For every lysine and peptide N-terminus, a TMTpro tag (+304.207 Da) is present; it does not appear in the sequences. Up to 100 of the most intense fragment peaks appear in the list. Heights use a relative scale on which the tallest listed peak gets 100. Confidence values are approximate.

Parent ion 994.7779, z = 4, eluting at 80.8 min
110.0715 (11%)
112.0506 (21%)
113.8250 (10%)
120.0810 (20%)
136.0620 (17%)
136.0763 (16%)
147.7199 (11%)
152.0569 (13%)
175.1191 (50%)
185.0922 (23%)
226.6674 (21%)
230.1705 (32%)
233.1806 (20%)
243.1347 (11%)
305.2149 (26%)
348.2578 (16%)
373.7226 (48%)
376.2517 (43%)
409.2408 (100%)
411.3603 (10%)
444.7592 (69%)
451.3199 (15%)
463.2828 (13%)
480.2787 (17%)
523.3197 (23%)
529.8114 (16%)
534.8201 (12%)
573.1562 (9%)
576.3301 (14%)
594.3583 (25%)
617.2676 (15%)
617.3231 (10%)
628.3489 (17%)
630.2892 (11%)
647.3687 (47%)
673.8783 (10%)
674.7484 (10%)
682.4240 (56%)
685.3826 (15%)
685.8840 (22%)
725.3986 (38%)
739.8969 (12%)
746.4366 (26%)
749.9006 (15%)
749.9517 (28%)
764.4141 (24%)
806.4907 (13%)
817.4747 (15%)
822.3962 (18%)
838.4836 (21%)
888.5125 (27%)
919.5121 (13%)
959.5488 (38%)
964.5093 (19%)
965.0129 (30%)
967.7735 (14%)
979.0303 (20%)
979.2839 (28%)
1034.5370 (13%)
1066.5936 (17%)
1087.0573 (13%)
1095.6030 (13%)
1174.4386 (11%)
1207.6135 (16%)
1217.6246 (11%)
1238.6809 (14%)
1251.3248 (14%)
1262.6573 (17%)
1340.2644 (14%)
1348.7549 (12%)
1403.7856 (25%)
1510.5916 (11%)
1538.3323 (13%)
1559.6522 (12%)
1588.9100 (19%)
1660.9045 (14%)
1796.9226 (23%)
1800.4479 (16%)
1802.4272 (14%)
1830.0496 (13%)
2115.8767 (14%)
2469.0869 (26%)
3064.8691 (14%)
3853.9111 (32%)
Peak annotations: [(682.4240, "y6"), (175.1191, "y1"), (376.2517, "b1"), (725.3986, "b4"), (749.9517, "b8²⁺"), (305.2149, "cleaved tag"), (594.3583, "b3"), (523.3197, "b2"), (685.8840, "y13²⁺ isotope"), (838.4836, "b5"), (120.0810, "imm(F)"), (1066.5936, "b7"), (348.2578, "a1"), (685.3826, "y13²⁺"), (576.3301, "y11-NH3²⁺"), (1238.6809, "y12-NH3"), (806.4907, "b9²⁺"), (463.2828, "y8²⁺")]
Possible sequences:
* AFAMIIDKLEEDISSSM[+15.9949]TNSTAASRPPVTLR [90%]
Modifications: oxidation on M17; Elemental formula: C159[13C]14H289N41[15N]4O56S2; Theoretical neutral mass: 3975.0942 Da; Matched intensity: 26%; Bonds covered: 12 of 30; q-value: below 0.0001; Taxon: Homo sapiens; Observed mass: 3975.082 Da; Order taken from the database: I6-D7, E10-T18, N19-A23, S24-R25, P26-L30

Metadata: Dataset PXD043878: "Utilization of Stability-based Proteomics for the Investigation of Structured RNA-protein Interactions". The biological source of the sample is Homo sapiens. Protease: trypsin. Mass spectrometer Orbitrap Exploris 480, fragmentation HCD.